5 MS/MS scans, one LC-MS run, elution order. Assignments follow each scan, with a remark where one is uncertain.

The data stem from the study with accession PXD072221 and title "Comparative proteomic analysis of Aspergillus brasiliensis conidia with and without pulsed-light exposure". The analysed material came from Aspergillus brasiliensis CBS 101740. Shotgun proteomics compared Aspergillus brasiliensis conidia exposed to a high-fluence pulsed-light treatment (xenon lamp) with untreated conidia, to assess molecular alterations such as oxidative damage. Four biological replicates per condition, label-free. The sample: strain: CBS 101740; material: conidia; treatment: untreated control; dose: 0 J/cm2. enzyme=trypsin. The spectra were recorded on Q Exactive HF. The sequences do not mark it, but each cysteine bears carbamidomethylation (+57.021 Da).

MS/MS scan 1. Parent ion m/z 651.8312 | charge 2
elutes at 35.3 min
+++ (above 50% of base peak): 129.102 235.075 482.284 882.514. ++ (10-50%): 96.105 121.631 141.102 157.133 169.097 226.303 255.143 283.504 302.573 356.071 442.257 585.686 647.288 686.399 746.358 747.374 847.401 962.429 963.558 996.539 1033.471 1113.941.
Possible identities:
1. VGIADTVGCASPR, high
Explained intensity: 29%
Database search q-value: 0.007
Taxon: Aspergillus brasiliensis
Observed mass: 1301.648 Da
Explained peaks: 129.102 a2 | 647.288 y6 | 1033.471 y10 | 847.401 y8 | 962.429 y9 | 746.358 y7 | 255.143 y2-NH3

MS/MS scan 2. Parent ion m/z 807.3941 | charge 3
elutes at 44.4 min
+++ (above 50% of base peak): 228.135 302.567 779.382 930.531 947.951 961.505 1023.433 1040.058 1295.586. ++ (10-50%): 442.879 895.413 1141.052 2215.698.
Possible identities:
1. QLFHPEM[+15.9949]LISGKEDAANNYAR, low
Observed mass: 2419.160 Da
Explained peaks: 1295.586 y12 | 1023.433 y9 | 779.382 y7 | 947.951 y17^2+

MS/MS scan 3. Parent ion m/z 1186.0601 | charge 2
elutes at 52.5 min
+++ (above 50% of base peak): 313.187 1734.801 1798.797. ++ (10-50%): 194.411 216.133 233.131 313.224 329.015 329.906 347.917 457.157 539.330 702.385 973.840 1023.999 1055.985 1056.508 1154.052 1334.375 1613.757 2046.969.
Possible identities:
1. M[+15.9949]IPSKPM[+15.9949]CVESFTEYPPLGR, low
Observed mass: 2370.106 Da
Explained peaks: 313.187 PSK internal | 1798.797 y15 | 1023.999 y18-CH4SO^2+ | 539.330 y5 | 233.131 a2 | 1055.985 y18^2+ | 702.385 y6

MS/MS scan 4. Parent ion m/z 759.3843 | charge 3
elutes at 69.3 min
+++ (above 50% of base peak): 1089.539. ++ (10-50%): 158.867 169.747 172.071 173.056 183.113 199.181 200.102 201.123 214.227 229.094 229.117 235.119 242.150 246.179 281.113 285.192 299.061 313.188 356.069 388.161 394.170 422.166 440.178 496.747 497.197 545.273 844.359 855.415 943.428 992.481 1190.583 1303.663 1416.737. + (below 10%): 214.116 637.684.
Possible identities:
1. LDGGNGFAGAIITPHYDSMLVK, high
Explained intensity: 69%
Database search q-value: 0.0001
Taxon: Aspergillus brasiliensis
Observed mass: 2275.131 Da
Explained peaks: 1089.539 y9 | 1190.583 y10 | 545.273 y9^2+ | 201.123 a2 | 1303.663 y11 | 992.481 y8 | 229.117 b2 | 496.747 y8^2+ | 855.415 y7 | 313.188 AGAI internal | 242.150 GAI internal | 200.102 AGA internal | 1416.737 y12 | 497.197 b6-NH3 | 440.178 b5-NH3 | 172.071 GN internal | 229.094 GGN internal | 235.119 PH internal | 173.056 DG internal | 246.179 y2

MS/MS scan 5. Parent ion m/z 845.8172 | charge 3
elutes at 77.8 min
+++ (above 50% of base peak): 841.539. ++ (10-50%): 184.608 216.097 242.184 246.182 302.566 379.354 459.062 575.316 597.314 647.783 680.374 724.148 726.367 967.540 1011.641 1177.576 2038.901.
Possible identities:
1. IKPGDTLIEPTSGNTGIGLALVAAVK, low
Observed mass: 2534.430 Da
Explained peaks: 841.539 y9 | 1011.641 y11 | 967.540 b9 | 246.182 y2 | 216.097 NT internal | 242.184 b2